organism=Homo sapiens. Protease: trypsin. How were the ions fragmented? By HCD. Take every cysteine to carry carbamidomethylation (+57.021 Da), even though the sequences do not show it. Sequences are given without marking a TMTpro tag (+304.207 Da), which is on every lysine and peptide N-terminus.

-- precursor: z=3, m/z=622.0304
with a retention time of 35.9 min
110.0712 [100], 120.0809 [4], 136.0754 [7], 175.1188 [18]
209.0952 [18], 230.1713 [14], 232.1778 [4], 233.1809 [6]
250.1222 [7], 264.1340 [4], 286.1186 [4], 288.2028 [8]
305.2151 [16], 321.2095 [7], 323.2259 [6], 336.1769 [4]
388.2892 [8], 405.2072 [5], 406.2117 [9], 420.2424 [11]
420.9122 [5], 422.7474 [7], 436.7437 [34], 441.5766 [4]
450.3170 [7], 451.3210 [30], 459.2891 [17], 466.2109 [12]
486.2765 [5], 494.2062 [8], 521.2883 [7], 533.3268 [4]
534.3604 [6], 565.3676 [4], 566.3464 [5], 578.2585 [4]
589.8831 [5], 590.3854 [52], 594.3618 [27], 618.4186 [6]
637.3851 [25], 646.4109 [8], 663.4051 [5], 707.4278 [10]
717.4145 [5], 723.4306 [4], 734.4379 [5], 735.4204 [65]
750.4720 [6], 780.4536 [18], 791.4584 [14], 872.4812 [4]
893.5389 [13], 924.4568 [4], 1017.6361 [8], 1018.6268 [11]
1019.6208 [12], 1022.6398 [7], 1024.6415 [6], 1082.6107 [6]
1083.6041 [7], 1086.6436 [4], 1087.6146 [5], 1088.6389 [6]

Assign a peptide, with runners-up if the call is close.
#1 TDTLHVIGGTNK (99%)

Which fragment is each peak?
110.0712 -> H immonium, 735.4204 -> b4, 436.7437 -> b5^2, 451.3210 -> y1, 780.4536 -> y5, 305.2151 -> cleaved tag, 893.5389 -> y6, 707.4278 -> a4, 521.2883 -> b2, 486.2765 -> b6^2, 717.4145 -> b4-H2O, 723.4306 -> y4, 872.4812 -> b5, 565.3676 -> y2

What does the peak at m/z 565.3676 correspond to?
At m/z 565.3676: y2, corresponding to the last 2 residues (NK), charge 1+.

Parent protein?
WD repeat-containing protein 89 (WDR89, Q96FK6), residues 286 to 297.

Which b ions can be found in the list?
b2, b4, b5 and b6.